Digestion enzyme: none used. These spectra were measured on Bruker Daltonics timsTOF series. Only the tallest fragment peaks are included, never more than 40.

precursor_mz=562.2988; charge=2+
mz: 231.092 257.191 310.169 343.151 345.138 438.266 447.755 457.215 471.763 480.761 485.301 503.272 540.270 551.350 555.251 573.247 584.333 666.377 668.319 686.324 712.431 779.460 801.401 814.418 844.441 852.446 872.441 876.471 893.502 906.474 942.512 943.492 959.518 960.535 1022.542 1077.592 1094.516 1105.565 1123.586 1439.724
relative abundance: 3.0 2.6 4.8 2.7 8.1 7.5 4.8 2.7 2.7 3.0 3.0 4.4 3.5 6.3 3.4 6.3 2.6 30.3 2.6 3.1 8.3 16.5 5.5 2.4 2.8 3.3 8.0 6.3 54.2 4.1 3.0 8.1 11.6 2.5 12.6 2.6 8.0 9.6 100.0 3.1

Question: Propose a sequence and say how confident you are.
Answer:
* TENIDIKKY (prob. 99%)

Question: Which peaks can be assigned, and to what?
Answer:
231.092  b2
257.191  internal KK
310.169  y2
345.138  b3
438.266  y3
471.763  b8²⁺
485.301  internal DIKK
551.350  y4
573.247  b5
666.377  y5
668.319  b6-H2O
686.324  b6
779.460  y6
814.418  b7
876.471  y7-NH3
893.502  y7
942.512  b8
1022.542  y8
1123.586  parent

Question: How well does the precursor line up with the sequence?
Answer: Computed m/z 562.3033, giving -8.0 ppm error.

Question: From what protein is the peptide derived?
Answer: Geranylgeranyl pyrophosphate synthase (GGPS1, O95749), residues 238 to 246.

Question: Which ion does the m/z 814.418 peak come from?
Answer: The ion b7 gives the peak at m/z 814.418; it corresponds to the first 7 residues (TENIDIK), charge 1+.